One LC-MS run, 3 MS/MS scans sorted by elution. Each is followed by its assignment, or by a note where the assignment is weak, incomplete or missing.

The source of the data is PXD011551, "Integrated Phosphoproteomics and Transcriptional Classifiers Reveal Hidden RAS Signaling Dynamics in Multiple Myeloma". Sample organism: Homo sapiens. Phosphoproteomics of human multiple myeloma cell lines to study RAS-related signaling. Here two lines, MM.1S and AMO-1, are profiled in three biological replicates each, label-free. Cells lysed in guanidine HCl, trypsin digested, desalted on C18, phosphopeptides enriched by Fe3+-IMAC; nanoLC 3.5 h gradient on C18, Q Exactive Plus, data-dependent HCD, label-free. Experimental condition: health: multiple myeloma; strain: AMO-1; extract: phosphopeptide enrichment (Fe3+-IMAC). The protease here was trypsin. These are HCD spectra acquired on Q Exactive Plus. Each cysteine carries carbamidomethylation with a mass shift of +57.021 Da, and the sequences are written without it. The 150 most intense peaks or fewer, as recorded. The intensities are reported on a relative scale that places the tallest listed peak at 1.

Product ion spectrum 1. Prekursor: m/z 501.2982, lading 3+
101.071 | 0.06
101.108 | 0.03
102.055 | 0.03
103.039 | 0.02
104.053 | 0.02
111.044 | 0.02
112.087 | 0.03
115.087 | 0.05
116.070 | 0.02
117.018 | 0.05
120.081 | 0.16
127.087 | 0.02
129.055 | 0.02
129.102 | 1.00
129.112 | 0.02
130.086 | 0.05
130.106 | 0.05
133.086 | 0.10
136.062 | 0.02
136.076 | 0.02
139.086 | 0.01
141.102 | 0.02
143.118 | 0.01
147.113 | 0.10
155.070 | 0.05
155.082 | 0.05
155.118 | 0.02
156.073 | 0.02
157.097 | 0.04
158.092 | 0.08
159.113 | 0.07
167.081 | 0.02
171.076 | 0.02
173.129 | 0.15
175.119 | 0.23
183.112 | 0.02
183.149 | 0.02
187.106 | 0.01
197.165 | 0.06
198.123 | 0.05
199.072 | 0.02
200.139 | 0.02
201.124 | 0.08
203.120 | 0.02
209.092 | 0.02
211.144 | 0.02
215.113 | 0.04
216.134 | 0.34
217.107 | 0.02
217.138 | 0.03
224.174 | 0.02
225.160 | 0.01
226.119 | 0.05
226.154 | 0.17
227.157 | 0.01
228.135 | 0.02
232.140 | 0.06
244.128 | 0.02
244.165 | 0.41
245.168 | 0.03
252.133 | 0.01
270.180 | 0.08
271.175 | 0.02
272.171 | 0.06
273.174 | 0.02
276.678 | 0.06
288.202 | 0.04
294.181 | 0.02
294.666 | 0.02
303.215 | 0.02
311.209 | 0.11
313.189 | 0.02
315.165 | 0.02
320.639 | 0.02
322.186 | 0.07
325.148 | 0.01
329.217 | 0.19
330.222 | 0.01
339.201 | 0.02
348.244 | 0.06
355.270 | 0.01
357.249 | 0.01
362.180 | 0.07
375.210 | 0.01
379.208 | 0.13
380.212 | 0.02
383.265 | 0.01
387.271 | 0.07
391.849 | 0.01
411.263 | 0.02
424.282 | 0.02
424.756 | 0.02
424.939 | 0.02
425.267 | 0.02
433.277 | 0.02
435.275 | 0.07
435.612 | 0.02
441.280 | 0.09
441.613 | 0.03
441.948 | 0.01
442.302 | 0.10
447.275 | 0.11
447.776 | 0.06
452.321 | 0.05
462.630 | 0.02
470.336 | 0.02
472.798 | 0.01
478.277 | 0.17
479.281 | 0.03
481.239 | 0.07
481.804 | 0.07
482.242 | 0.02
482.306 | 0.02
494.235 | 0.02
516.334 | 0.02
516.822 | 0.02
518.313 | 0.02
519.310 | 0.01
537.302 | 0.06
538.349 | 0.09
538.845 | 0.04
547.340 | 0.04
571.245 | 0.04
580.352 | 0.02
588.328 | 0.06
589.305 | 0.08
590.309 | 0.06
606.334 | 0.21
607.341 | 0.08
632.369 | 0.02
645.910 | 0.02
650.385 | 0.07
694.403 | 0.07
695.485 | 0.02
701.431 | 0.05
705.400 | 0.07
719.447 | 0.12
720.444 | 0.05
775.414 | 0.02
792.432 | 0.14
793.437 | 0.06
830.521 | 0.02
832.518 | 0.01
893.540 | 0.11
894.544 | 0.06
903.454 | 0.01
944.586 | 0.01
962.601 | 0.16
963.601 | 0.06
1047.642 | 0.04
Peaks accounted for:
  101.108 immonium K
  129.102 y1-H2O
  130.086 y1-NH3
  130.106 y1-H2O 13C
  147.113 y1
  173.129 a2
  183.112 b2-H2O
  201.124 b2
  226.154 y2-H2O
  227.157 y2-H2O 13C
  244.165 y2
  245.168 y2 13C
  270.180 b5²⁺
  311.209 b3-H2O
  329.217 b3
  330.222 b3 13C
  348.244 y6²⁺
  355.270 internal-KLI
  357.249 y3
  433.277 y8-H3PO4²⁺
  442.302 b4
  452.321 y4-H2O
  470.336 y4
  481.804 y9-H3PO4²⁺
  482.306 y9-H3PO4²⁺ 13C
  538.349 y10-H3PO4²⁺
  645.910 y12-H3PO4²⁺
  695.485 y6
  962.601 y9-H3PO4
  963.601 y9-H3PO4 13C
  1047.642 b10-H3PO4
Interpretation: LSKIPST[Phospho]PKLIPK - 0.65; LSKIPS[Phospho]TPKLIPK - 0.30

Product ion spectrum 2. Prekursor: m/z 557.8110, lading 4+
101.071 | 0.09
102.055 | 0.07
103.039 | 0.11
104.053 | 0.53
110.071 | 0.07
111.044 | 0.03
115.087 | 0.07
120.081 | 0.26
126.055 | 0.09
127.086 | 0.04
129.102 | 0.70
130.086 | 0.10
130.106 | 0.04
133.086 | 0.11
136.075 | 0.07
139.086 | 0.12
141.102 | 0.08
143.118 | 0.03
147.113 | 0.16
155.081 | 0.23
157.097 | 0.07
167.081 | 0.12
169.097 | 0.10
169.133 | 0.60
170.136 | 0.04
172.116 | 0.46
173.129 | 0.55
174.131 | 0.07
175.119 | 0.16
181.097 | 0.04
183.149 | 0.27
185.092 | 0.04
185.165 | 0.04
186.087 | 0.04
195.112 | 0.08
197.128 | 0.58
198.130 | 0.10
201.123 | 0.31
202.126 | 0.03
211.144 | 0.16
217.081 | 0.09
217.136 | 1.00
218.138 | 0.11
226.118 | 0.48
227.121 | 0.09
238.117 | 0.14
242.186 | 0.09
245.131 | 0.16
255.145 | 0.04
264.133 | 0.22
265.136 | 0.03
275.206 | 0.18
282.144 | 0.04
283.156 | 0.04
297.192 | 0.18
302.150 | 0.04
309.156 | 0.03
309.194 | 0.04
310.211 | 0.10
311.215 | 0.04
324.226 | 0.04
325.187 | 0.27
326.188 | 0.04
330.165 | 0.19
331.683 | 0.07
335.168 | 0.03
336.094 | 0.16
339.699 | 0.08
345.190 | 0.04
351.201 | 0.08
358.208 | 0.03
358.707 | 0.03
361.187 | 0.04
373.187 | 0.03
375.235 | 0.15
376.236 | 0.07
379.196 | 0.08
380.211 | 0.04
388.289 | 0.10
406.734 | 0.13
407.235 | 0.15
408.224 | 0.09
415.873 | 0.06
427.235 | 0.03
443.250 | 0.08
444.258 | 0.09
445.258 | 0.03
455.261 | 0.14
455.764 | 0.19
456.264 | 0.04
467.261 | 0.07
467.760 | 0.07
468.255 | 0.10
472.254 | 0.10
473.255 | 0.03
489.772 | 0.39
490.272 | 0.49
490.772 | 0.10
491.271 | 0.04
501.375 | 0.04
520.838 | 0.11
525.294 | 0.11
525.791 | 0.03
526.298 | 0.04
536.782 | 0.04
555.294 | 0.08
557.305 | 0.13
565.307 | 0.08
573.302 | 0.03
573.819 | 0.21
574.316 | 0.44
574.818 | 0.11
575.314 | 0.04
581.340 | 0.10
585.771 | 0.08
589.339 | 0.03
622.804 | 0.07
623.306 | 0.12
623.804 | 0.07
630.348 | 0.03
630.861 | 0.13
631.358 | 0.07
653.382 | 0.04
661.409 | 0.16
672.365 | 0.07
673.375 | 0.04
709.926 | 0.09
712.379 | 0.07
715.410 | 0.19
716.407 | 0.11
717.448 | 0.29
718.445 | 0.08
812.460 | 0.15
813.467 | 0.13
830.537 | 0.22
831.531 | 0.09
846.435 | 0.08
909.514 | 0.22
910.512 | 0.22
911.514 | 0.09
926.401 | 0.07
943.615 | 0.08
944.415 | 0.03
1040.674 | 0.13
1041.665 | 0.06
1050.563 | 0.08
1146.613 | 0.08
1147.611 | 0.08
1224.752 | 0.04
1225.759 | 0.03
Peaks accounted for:
  101.071 immonium Q
  102.055 immonium E
  104.053 immonium M
  129.102 y1-H2O
  130.086 y1-NH3
  130.106 y1-H2O 13C
  147.113 y1
  217.136 a2
  218.138 a2 13C
  245.131 b2
  264.133 internal-PPS-H2O
  265.136 internal-PPS-H2O 13C
  275.206 y2
  282.144 internal-PPS
  302.150 b3
  324.226 internal-PLL
  330.165 internal-LSE
  379.196 internal-PPPS
  388.289 y3
  443.250 internal-LLSE
  501.375 y4
  520.838 y9²⁺
  585.771 b11-H2O²⁺
  653.382 internal-PLLSEL
  661.409 y12²⁺
  709.926 y13²⁺
  712.379 b7-H3PO4
  717.448 y6
  718.445 y6 13C
  830.537 y7
  943.615 y8
  1040.674 y9
  1224.752 y11
  1225.759 y11 13C
Interpretation: MLGQKAT[Phospho]PPPSPLLSELLKK - 0.99
Precursor mass error: +4.4 ppm | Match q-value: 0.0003 | Order not fixed by the main ion series: M1-L2, Q4-T7, P10-S11, S15-E16

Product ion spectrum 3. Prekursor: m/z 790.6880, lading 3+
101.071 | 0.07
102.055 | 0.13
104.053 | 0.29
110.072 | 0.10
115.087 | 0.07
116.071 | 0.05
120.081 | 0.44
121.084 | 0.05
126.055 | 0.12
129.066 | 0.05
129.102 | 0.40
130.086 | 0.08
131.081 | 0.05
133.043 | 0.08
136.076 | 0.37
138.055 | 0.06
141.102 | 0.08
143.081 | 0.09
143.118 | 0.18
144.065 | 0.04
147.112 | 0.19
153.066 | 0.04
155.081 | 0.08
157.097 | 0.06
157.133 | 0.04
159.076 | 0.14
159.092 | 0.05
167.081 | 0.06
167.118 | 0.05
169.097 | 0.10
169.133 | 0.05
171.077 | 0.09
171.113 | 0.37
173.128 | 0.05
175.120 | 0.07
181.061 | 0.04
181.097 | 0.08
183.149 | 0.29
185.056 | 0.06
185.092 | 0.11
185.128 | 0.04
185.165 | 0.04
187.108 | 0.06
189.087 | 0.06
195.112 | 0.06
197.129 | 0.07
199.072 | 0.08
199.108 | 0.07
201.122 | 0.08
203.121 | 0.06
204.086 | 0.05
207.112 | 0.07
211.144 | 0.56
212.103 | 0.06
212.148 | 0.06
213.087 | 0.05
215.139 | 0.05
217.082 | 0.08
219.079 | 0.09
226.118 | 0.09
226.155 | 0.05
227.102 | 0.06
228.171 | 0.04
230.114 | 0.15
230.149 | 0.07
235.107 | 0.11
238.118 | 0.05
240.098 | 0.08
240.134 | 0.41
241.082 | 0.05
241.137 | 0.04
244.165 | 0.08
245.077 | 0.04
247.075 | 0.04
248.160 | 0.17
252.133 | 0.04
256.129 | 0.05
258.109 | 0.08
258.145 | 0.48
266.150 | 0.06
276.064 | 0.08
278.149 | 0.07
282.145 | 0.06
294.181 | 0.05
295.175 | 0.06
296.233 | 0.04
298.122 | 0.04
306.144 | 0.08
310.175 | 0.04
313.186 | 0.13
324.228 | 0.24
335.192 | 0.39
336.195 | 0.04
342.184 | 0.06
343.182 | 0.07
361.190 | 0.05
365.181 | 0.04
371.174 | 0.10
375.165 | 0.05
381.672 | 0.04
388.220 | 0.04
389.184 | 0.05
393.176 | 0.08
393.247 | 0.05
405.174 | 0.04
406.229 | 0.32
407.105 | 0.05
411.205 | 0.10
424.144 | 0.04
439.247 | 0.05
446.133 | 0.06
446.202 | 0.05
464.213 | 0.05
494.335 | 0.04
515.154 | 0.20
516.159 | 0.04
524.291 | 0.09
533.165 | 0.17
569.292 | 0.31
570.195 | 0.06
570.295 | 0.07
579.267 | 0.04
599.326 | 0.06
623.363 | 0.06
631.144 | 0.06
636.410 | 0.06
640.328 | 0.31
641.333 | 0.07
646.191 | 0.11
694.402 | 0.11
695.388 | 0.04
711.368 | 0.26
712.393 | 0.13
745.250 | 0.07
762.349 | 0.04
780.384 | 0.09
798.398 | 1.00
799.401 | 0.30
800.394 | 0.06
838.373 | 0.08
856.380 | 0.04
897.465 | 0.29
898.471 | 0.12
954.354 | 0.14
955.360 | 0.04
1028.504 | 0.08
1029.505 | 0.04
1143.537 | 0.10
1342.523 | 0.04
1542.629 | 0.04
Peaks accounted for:
  104.053 immonium M
  115.087 internal-AA-CO
  116.071 y2-NH3²⁺
  129.102 y1-H2O
  130.086 y1-NH3
  131.081 internal-AS-CO
  133.043 immonium C(cam)
  136.076 immonium Y
  143.081 internal-AA
  143.118 a2
  147.112 y1
  159.076 internal-AS
  169.097 internal-VS-H2O
  171.077 internal-ST-H2O
  171.113 b2
  173.128 internal-IS-CO
  183.149 internal-PL-CO
  187.108 internal-VS
  189.087 internal-ST
  201.122 internal-IS
  207.112 internal-AY-CO
  211.144 internal-PL
  212.103 internal-SAA-H2O
  212.148 internal-PL 13C
  219.079 internal-SM
  230.114 internal-SAA
  230.149 a3
  235.107 internal-AY
  240.134 b3-H2O
  241.137 b3-H2O 13C
  247.075 internal-DM
  248.160 y2
  258.145 b3
  276.064 internal-CD
  306.144 internal-AAY
  324.228 internal-PLI
  335.192 y3
  336.195 y3 13C
  342.184 internal-MPL
  361.190 a4
  371.174 b4-H2O
  388.220 y4-H2O
  389.184 b4
  393.176 internal-SAAY
  406.229 y4
  407.105 internal-CDM
  569.292 y5
  570.295 y5 13C
  599.326 b6
  640.328 y6
  641.333 y6 13C
  694.402 b7-H2O
  711.368 y7
  780.384 y8-H2O
  798.398 y8
  799.401 y8 13C
  897.465 y9
  898.471 y9 13C
  1028.504 y10
  1029.505 y10 13C
  1143.537 y11
Interpretation: VASMPLISS[Phospho]TCDMVSAAYASTK - 0.45; VASMPLISST[Phospho]CDMVSAAYASTK - 0.30; VASMPLIS[Phospho]STCDMVSAAYASTK - 0.20